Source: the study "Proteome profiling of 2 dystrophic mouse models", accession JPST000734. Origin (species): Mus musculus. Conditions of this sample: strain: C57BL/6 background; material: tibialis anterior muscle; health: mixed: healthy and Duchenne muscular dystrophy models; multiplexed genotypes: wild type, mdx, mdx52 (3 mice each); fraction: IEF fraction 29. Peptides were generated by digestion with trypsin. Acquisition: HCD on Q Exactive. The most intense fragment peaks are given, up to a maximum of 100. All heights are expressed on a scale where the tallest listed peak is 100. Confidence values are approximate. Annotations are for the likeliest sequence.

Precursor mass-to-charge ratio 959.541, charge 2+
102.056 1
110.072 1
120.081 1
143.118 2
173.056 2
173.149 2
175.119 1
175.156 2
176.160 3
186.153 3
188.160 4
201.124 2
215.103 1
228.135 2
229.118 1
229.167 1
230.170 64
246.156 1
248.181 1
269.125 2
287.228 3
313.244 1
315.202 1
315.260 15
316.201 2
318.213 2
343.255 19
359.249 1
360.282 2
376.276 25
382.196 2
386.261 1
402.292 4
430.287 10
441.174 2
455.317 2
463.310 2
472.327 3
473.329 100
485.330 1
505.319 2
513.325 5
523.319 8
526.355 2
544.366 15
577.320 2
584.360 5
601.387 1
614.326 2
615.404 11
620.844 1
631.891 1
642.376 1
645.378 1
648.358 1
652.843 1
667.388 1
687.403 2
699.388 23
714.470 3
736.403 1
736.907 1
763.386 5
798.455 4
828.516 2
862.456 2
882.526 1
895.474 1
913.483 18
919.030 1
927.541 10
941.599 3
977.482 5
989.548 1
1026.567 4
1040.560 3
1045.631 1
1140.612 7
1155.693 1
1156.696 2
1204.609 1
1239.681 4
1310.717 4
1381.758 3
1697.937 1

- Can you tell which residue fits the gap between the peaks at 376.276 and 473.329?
  It works out to 97.053, which fits proline (P) (residue mass 97.053).

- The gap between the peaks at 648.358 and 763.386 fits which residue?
  Gap of 115.028 observed, consistent with residue mass 115.027 for aspartate (D).

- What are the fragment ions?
  376.276	y1 +K[+229.1629]
473.329	y2 +P
544.366	y3 +A
615.404	y4 +A
714.470	y5 +V
828.516	y6 +N
941.599	y7 +L
1155.693	y9 +VD
343.255	b1 +[+229.1629]-I
430.287	b2 +S
577.320	b3 +M[+15.9949]
648.358	b4 +A
763.386	b5 +D
862.456	b6 +V
977.482	b7 +D
1204.609	b9 +LN
359.249	y1-NH3
455.317	y2-H2O
526.355	y3-H2O
513.325	b3-CH4SO
584.360	b4-CH4SO
699.388	b5-CH4SO
798.455	b6-CH4SO
913.483	b7-CH4SO
1026.567	b8-CH4SO
1140.612	b9-CH4SO
1239.681	b10-CH4SO
1310.717	b11-CH4SO
1381.758	b12-CH4SO
315.260	a1
402.292	a2
927.541	p-CH4SO++
201.124	int DL-CO
215.103	int DV
228.135	int LN
229.118	int DL
230.170	whole tag
1156.696	y9 13C

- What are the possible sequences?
  [+229.1629]-ISM[+15.9949]ADVDLNVAAPK[+229.1629]
Probability correct: 0.99

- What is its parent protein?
  AHNAK nucleoprotein (Ahnak, E9Q616), residues 575 to 588.

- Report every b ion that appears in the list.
  b1, b2, b3, b4, b5, b6, b7 and b9.

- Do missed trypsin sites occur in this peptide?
  No site was missed.